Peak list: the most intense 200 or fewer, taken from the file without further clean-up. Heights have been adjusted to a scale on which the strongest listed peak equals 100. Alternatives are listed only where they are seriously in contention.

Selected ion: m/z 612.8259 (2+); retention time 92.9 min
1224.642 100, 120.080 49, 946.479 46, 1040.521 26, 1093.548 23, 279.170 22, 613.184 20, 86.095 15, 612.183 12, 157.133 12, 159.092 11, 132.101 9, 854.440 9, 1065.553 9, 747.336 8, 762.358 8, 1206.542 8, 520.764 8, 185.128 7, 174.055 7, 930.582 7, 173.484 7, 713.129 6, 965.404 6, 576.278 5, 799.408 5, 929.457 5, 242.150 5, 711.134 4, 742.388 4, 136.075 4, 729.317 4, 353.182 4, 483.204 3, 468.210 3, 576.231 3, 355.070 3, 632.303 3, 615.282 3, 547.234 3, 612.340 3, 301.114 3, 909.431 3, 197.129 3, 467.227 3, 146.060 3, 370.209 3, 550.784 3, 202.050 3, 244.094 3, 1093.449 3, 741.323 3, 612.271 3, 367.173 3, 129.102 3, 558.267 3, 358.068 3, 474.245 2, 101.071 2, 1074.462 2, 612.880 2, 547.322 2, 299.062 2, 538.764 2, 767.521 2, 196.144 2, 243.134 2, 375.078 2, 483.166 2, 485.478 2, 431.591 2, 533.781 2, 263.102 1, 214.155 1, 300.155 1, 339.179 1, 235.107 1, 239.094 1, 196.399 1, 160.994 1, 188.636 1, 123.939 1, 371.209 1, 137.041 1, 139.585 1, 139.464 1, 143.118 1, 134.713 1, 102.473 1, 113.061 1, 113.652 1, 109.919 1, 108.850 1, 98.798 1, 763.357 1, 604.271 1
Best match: ALWKNEGFFL (firm)
Chemical formula: C61H85N13O14 | Share of listed intensity explained: 62% | Cleavages seen: 6 of 9 | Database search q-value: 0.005 | Protein: DNA-directed RNA polymerase I subunit RPA1 (POLR1A, O95602) | Position in protein: 267-276 | Neutral mass: 1223.637 Da
Fragment matches:
1224.642  precursor
120.080  imm(F)
946.479  b8
1040.521  y8
1093.548  b9
279.170  y2
86.095  imm(L/I)
157.133  a2
159.092  imm(W)
132.101  y1
854.440  y7
1065.553  a9
520.764  y8(2+)
185.128  b2
799.408  b7
929.457  b8-NH3
742.388  b6
301.114  internal NEG
244.094  internal NE
558.267  internal WKNE
538.764  b9-NH3(2+)

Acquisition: Sample from Homo sapiens. Sample conditions: run type: fraction series; strain: SK-N-MC expressing HLA-A*02:01; material: cells; health: Ewing sarcoma; treatment: untreated; extract: HLA class I peptides (bb7.2 immunoprecipitation); fraction: 3. Prep note: protease digestion skipped. Spectra were acquired on Orbitrap Fusion.